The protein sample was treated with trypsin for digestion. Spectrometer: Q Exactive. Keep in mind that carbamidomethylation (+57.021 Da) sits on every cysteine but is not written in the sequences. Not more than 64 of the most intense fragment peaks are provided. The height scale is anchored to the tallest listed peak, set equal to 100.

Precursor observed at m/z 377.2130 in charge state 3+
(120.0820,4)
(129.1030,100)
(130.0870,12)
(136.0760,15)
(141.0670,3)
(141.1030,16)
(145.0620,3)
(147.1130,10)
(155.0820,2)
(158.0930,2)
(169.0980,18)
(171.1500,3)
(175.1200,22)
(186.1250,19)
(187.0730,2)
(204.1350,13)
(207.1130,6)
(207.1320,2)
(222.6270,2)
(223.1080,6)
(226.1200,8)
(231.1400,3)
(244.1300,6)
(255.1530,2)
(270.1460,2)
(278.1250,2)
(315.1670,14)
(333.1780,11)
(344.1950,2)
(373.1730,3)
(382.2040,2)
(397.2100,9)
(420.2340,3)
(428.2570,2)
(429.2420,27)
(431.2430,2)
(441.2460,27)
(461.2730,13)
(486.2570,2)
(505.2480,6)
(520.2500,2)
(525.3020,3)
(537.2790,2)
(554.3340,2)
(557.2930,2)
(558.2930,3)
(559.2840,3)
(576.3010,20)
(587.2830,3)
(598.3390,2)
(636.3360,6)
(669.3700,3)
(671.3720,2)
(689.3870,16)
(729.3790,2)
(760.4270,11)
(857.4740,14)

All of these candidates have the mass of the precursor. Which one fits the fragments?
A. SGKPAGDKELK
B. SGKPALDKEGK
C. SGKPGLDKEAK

B - SGKPALDKEGK.

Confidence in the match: 99%
Peak assignments: {"y1": 147.1130, "y2": 204.1350, "y3": 333.1780, "y4": 461.2730, "y4^2": 231.1400, "y5": 576.3010, "y6": 689.3870, "y7": 760.4270, "y8": 857.4740, "y8^2": 429.2420, "b2": 145.0620, "b5": 441.2460, "b6": 554.3340, "y1-H2O": 129.1030, "y1-NH3": 130.0870, "y2-H2O": 186.1250, "y3-H2O": 315.1670, "y4-NH3^2": 222.6270, "y5-H2O": 558.2930, "y6-H2O": 671.3720, "y8-H2O^2": 420.2340, "internal PA-CO": 141.1030, "internal PA": 169.0980, "internal EG": 187.0730, "internal DK": 244.1300, "internal DKE": 373.1730, "internal PALD": 397.2100, "internal LDKE": 486.2570, "internal PALDK": 525.3020}